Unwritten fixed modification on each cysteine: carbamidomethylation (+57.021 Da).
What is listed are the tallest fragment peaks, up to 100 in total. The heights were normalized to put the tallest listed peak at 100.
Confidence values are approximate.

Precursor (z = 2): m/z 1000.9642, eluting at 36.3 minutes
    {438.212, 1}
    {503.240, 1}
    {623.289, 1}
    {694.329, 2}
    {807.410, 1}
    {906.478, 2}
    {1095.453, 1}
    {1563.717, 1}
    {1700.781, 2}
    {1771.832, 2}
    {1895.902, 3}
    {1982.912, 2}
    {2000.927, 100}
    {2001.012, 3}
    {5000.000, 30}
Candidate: TQAHGGAALVNFSEDCPAR
Certainty: 0.90
Competing matches: none
Chemical formula: C83H129N27O29S; Precursor error: -1.6 ppm; Intensity explained: 75%; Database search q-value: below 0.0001; Protein match: Uncharacterized protein (XAT740_LOCUS62832, A0A816HLI2); Order not shown by the fragments: T1-Q2, G5-A7, N11-D15, C16-R19
Fragment assignments: 2000.927 [prec+] | 1700.781 [y16+] | 694.329 [b8+] | 906.478 [b10+] | 1771.832 [y17+] | 503.240 [y4+] | 438.212 [b4+] | 1095.453 [y9+] | 807.410 [b9+] | 623.289 [b7+] | 1563.717 [y15+]

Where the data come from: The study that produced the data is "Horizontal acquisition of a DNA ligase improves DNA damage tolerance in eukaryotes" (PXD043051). Taxonomy: Adineta vaga. Recorded for this sample: material: whole animal soluble protein extract. For digestion, trypsin was used. Instrument | timsTOF Pro.